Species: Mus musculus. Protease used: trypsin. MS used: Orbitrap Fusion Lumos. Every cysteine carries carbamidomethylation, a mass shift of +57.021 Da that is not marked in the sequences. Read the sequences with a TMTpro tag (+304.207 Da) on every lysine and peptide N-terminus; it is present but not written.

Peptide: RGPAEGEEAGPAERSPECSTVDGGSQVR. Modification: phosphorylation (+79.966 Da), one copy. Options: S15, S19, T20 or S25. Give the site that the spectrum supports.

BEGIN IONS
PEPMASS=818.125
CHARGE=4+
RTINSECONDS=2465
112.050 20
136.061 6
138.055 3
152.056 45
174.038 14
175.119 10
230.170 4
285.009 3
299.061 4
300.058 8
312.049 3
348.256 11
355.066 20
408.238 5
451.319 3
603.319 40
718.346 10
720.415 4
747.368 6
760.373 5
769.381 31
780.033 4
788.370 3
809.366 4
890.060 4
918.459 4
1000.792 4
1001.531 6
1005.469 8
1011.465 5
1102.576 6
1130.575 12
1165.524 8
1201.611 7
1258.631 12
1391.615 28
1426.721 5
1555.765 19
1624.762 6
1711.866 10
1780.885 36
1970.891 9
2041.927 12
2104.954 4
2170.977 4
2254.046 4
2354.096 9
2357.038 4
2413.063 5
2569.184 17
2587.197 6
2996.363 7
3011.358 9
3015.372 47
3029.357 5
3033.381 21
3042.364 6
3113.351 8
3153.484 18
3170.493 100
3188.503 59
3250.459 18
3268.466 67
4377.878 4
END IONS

Result: site S15, RGPAEGEEAGPAERS(+79.97)PECSTVDGGSQVR. Supporting ion data: y11 at 1165.524, y13 at 1391.615 and b17 at 2104.954. Fit: S15, not S19. When tested against y9 at 918.459, y11 at 1165.524 and y13 at 1391.615, the placement at S15 holds and the placement at T20 does not. y6 at 603.319, y7 at 718.346 and y13 at 1391.615 can be explained by S15 but not by S25.

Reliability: 0.99
Peak assignments:
175.119,y1 +R
603.319,y6
718.346,y7 +D
918.459,y9 +TV
1165.524,y11 +CS
1391.615,y13 +PE
408.238,b5^2+
1001.531,b7 +GE
1130.575,b8 +E
1201.611,b9 +A
1258.631,b10 +G
1426.721,b12 +PA
1555.765,b13 +E
1711.866,b14 +R
2104.954,b17 +S(+79.97)PE
1970.891,y19-H3PO4
2041.927,y20-H3PO4
2170.977,y21-H3PO4
2357.038,y23-H3PO4
769.381,b13-H2O^2+
1780.885,b15-H3PO4
2254.046,b19-H3PO4
2569.184,b22-H3PO4
1102.576,a8